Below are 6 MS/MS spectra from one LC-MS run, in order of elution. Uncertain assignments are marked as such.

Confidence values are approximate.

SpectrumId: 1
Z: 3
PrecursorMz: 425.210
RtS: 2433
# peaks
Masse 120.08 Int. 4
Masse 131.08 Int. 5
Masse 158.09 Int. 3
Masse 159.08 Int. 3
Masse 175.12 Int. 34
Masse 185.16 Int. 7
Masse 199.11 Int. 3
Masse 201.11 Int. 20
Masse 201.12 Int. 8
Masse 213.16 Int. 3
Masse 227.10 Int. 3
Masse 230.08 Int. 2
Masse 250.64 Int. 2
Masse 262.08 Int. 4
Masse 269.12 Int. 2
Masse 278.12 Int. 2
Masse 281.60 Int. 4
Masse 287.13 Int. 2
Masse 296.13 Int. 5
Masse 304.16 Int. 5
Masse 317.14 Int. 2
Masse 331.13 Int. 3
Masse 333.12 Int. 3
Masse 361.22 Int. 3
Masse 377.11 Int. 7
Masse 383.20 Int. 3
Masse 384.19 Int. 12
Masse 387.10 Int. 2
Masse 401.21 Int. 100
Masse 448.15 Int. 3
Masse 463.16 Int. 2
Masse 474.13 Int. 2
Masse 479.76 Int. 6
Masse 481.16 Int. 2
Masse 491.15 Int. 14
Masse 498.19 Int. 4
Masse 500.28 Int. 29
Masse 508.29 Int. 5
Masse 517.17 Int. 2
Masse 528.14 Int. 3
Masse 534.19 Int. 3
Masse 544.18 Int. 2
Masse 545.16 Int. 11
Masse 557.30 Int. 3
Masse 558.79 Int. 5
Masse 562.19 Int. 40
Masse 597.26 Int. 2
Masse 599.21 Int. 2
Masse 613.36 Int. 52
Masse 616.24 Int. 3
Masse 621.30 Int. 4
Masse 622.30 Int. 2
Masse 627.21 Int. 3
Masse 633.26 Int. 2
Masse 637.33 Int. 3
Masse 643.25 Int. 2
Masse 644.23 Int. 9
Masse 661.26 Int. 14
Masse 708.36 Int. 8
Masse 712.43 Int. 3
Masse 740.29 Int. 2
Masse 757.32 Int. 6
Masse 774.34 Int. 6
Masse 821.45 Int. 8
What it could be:
1) NDM(ox)NAVLVPER (99%)
Mods: oxidation on M3 | Species: Nitrososphaera viennensis | Peptide ends: one end was not made by the enzyme
Peaks accounted for:
  158.09 y(1)-17
  175.12 y(1)
  185.16 internal VL-28
  199.11 internal PE-28
  201.11 y(3)(2+)
  213.16 internal VL
  227.10 internal PE
  230.08 b(2)
  250.64 y(4)(2+)
  262.08 internal M(ox)N
  287.13 y(2)-17
  304.16 y(2)
  333.12 internal M(ox)NA
  377.11 b(3)
  383.20 y(3)-18
  384.19 y(3)-17
  401.21 y(3)
  448.15 internal DM(ox)NA
  463.16 a(4)
  474.13 b(4)-17
  491.15 b(4)
  498.19 b(5)-64
  500.28 y(4)
  534.19 a(5)
  544.18 b(5)-18
  545.16 b(5)-17
  562.19 b(5)
  597.26 b(6)-64
  613.36 y(5)
  633.26 a(6)
  643.25 b(6)-18
  644.23 b(6)-17
  661.26 b(6)
  712.43 y(6)
  757.32 b(7)-17
  774.34 b(7)

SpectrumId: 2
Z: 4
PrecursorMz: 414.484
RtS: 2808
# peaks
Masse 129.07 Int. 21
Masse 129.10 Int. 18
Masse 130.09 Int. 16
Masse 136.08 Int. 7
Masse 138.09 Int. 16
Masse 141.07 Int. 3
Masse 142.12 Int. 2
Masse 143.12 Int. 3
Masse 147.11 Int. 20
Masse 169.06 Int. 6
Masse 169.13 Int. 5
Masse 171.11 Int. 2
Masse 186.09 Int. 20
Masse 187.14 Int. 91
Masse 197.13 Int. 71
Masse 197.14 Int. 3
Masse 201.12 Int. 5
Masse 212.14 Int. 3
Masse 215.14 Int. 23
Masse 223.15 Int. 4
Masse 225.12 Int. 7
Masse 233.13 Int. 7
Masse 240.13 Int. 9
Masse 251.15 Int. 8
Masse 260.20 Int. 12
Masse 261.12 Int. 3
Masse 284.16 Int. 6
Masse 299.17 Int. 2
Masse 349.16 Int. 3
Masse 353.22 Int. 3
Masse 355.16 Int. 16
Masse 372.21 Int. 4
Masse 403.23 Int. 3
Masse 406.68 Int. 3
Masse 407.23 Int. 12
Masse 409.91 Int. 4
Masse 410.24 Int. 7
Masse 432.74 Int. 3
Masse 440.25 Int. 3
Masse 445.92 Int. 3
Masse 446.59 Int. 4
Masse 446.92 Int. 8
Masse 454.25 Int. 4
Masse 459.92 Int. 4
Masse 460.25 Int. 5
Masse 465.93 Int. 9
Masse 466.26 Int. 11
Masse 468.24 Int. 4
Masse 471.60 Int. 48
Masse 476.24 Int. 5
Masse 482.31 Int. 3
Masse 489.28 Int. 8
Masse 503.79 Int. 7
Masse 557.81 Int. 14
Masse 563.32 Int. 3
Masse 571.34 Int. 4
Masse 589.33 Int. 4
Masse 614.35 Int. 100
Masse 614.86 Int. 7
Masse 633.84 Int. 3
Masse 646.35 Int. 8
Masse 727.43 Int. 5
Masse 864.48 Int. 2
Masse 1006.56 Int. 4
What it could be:
1) EIGQLHLTK(lac)GVPYK (50%)
Peaks accounted for:
  129.10 y(1)-18
  130.09 y(1)-17
  136.08 Imm-Y
  147.11 y(1)
  215.14 a(2)
  225.12 b(2)-18
  299.17 internal IGQ
  372.21 y(9)(3+)
  407.23 y(3)
  409.91 y(10)(3+)
  432.74 y(7)(2+)
  471.60 y(12)(3+)
  489.28 y(8)(2+)
  557.81 y(9)(2+)
  563.32 y(5)
  614.35 y(10)(2+)
  864.48 y(7)

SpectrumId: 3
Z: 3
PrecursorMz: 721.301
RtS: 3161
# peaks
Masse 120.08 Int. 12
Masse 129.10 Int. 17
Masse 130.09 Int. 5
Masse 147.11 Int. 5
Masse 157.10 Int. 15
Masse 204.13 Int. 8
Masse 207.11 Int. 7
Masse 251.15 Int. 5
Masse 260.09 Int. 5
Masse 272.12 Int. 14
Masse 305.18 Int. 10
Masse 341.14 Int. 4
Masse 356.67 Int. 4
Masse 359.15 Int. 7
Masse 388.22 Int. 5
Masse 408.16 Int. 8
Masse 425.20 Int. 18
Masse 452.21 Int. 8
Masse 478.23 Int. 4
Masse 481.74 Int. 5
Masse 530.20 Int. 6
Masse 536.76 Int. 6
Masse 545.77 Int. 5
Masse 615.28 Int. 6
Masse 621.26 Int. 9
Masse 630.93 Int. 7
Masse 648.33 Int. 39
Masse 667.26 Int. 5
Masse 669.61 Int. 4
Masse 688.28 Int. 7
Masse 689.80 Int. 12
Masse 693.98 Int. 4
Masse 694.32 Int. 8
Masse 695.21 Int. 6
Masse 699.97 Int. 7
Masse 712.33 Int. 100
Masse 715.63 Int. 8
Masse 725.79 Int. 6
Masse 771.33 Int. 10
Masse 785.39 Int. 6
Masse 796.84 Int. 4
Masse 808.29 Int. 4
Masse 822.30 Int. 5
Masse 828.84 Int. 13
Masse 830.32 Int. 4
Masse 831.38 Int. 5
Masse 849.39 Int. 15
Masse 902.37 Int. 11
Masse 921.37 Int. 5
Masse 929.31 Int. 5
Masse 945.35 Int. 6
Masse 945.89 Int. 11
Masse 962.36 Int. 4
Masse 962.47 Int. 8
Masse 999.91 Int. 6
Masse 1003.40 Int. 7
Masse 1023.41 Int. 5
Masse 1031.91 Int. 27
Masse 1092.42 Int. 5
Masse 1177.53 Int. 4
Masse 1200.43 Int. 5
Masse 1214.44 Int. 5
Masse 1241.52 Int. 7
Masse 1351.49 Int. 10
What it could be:
1) VGDSFDYHC(triox)QLHPYM(ox)TGK (90%)
Mods: trioxidation on C9 and oxidation on M15 | Species: Nitrososphaera viennensis
Peaks accounted for:
  120.08 Imm-F
  129.10 a(2)
  130.09 y(1)-17
  147.11 y(1)
  157.10 b(2)
  204.13 y(2)
  251.15 internal LH
  260.09 internal GDS
  272.12 b(3)
  305.18 y(3)
  341.14 b(4)-18
  356.67 y(6)(2+)
  359.15 b(4)
  388.22 y(4)-64
  408.16 internal PYM(ox)
  425.20 y(7)(2+)
  452.21 y(4)
  481.74 y(8)(2+)
  530.20 internal HC(triox)QL
  536.76 y(9)-18(2+)
  545.77 y(9)(2+)
  615.28 y(5)
  630.93 y(15)(3+)
  648.33 y(6)-64
  688.28 y(17)(3+)
  689.80 y(11)(2+)
  694.32 y(6)-18
  699.97 parent-64(3+)
  712.33 y(6)
  715.63 parent-17(3+)
  725.79 b(12)(2+)
  771.33 y(12)(2+)
  785.39 y(7)-64
  796.84 y(13)-64(2+)
  828.84 y(13)(2+)
  831.38 y(7)-18
  849.39 y(7)
  902.37 y(14)(2+)
  921.37 b(8)
  945.89 y(15)(2+)
  962.47 y(8)
  999.91 y(17)-64(2+)
  1003.40 y(16)(2+)
  1031.91 y(17)(2+)
  1177.53 y(10)-64
  1200.43 b(10)
  1241.52 y(10)

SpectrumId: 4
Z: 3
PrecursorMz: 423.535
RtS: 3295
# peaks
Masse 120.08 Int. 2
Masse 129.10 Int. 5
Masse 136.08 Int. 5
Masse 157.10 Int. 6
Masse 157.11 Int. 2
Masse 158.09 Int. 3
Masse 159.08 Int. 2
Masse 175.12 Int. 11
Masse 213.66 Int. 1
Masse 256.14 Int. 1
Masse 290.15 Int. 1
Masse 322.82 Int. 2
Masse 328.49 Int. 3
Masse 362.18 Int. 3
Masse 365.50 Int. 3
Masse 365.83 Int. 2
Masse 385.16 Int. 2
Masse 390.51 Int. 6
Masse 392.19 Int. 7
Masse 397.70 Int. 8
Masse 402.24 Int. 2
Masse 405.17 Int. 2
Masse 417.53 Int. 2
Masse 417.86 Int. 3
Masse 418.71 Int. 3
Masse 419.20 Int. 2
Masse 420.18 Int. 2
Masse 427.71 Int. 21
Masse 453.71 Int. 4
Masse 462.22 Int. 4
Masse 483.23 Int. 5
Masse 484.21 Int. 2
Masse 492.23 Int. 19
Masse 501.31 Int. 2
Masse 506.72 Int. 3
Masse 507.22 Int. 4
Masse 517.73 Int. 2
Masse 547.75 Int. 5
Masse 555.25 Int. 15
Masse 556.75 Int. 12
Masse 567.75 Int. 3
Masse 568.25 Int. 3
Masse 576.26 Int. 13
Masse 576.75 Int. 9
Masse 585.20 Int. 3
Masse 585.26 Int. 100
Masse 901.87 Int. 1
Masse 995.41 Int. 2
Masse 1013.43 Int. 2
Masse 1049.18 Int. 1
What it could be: unassigned

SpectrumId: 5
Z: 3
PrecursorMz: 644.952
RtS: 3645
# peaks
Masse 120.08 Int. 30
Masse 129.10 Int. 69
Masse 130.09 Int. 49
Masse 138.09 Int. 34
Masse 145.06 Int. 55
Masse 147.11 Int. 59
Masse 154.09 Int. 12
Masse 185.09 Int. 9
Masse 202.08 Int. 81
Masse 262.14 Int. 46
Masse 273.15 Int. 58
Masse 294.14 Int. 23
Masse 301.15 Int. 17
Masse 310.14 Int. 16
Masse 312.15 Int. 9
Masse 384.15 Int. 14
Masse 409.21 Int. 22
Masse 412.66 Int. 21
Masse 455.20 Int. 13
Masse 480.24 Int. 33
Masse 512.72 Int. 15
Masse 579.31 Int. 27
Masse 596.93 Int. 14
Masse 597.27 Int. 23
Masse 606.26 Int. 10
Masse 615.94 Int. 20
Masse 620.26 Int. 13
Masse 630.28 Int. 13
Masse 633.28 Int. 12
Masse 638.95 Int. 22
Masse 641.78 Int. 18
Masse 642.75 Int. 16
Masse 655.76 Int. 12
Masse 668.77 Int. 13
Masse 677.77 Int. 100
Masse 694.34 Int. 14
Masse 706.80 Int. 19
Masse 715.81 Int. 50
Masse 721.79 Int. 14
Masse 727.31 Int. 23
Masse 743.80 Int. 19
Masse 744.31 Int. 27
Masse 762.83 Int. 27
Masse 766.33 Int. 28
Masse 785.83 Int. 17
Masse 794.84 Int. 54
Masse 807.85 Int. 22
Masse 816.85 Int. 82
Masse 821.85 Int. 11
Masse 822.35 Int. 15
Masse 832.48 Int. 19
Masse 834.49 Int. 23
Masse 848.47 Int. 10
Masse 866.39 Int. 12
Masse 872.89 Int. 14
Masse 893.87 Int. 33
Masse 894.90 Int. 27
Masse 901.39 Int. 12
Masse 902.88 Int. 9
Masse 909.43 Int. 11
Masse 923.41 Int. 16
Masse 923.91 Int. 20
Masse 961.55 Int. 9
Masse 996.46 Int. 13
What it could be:
1) SGGVTTPEGISSQDVAFDK, carrying a calcium ion in place of two protons (+37.947 Da) at an undetermined site (90%)
Species: Nitrososphaera viennensis
Peaks accounted for:
  120.08 Imm-F
  129.10 y(1)-18
  130.09 y(1)-17
  145.06 b(2)
  147.11 y(1)
  202.08 b(3)
  262.14 y(2)
  273.15 a(4)
  301.15 b(4)
  409.21 y(3)
  480.24 y(4)
  579.31 y(5)
  596.93 y(17)(3+)
  597.27 y(17)(3+)+i
  615.94 y(18)(3+)
  638.95 parent-18(3+)
  694.34 y(6)
  706.80 y(13)-18(2+)
  715.81 y(13)(2+)
  766.33 y(14)(2+)
  807.85 y(15)-18(2+)
  816.85 y(15)(2+)
  866.39 y(16)(2+)
  894.90 y(17)(2+)
  909.43 y(8)
  923.41 y(18)(2+)
  923.91 y(18)(2+)+i
  996.46 y(9)

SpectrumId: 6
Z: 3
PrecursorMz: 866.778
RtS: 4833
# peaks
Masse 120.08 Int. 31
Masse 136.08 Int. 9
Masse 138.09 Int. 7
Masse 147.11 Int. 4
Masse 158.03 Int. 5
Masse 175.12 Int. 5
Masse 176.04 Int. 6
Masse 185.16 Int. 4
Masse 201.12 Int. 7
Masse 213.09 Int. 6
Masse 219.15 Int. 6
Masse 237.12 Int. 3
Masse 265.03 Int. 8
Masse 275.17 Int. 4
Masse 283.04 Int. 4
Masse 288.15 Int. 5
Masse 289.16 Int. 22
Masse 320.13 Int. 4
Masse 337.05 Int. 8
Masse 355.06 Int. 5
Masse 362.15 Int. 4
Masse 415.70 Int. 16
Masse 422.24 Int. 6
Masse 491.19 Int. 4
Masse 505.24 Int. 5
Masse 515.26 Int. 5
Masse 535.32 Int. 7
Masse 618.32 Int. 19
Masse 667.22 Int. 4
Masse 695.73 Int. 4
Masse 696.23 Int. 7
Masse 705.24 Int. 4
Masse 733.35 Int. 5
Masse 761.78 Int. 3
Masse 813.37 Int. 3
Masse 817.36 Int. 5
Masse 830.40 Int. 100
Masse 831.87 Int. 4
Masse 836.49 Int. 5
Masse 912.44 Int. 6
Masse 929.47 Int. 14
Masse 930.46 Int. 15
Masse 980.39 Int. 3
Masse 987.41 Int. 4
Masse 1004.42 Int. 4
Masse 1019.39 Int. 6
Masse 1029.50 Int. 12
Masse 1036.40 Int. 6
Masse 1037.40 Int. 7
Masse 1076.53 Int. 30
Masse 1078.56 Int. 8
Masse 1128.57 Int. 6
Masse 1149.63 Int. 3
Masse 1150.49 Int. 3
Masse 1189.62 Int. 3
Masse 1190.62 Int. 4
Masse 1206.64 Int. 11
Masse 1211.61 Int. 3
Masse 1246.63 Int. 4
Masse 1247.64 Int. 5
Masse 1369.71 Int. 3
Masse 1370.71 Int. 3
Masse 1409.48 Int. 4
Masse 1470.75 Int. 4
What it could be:
1) ELK(lac)DGDSIVVTYGGQQSTILFQK (30%)
Peaks accounted for:
  120.08 Imm-F
  136.08 Imm-Y
  138.09 y(2)(2+)
  147.11 y(1)
  275.17 y(2)
  422.24 y(3)
  515.26 b(9)(2+)
  535.32 y(4)
  817.36 b(7)
  836.49 y(7)
  912.44 b(8)-18
  1029.50 b(9)
  1128.57 b(10)
  1149.63 y(10)
  1189.62 y(11)-17
  1190.62 y(11)-17+i
  1206.64 y(11)
  1211.61 b(11)-18
  1369.71 y(12)
  1370.71 y(12)+i
  1470.75 y(13)

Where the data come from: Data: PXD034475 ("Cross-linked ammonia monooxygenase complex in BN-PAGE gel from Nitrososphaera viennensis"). The sample under study is from Nitrososphaera viennensis EN76. The sample: strain: EN76; material: membrane protein complex (ammonia monooxygenase band); treatment: DSSO cross-linking; medium: freshwater medium with ammonium chloride and pyruvate, continuous culture; extract: DDM membrane extract, BN-PAGE band 7. Protein digestion was performed with trypsin. Spectra from Q Exactive HF, fragmentation method HCD.